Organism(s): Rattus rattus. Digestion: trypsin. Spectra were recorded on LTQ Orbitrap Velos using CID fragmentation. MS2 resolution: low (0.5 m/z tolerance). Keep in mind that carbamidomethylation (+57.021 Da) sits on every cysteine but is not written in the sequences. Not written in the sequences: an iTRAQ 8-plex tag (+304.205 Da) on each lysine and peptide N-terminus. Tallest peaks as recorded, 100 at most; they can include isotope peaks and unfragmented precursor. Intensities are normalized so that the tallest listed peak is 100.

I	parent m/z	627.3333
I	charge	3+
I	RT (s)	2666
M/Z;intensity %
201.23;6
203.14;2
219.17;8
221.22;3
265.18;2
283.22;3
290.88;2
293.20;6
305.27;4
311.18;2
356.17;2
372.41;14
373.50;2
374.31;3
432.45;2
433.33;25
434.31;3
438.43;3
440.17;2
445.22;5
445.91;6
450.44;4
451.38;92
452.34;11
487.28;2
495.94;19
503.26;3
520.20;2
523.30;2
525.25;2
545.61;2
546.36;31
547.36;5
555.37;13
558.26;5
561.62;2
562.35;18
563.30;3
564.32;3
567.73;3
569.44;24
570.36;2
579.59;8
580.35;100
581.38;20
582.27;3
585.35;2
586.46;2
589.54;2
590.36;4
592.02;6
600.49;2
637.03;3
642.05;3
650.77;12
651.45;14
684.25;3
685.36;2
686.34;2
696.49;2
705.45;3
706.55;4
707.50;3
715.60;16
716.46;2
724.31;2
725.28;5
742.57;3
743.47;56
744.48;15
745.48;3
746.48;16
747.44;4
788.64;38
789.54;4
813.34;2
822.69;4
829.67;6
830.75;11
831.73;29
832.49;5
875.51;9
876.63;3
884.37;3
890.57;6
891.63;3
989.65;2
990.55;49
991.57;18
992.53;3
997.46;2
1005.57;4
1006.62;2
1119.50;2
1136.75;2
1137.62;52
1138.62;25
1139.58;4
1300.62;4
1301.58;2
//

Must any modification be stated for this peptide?
Nope.

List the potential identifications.
QIAEEDFYEK
Chance of being right: 0.99

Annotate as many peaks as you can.
y3^2 372.41; b1 433.33; b5^2 438.43; y1 451.38; y1 iso1 452.34; b6^2 495.94; y5^2 503.26; b2 546.36; b2 iso1 547.36; y2-H2O 562.35; y2-H2O iso1 563.30; y6^2 567.73; b7^2 569.44; y2 580.35; y2 iso1 581.38; b8^2 650.77; b9^2 or y9-H2O^2 715.60; y9^2 724.31; y3 743.47; y3 iso1 744.48; b4 746.48; b4 iso1 747.44; b5 875.51; b5 iso1 876.63; y4 890.57; y4 iso1 891.63; b6 990.55; b6 iso1 991.57; y5 1005.57; y5 iso1 1006.62; b7 1137.62; b7 iso1 1138.62; b8 1300.62; b8 iso1 1301.58

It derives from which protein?
DNA replication licensing factor MCM7 (Mcm7, A6KSS8, Rattus norvegicus), residues 326 to 335.

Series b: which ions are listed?
b1, b2, b4, b5, b6, b7 and b8.

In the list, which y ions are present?
y1, y2, y3, y4, y5, y6 and y9.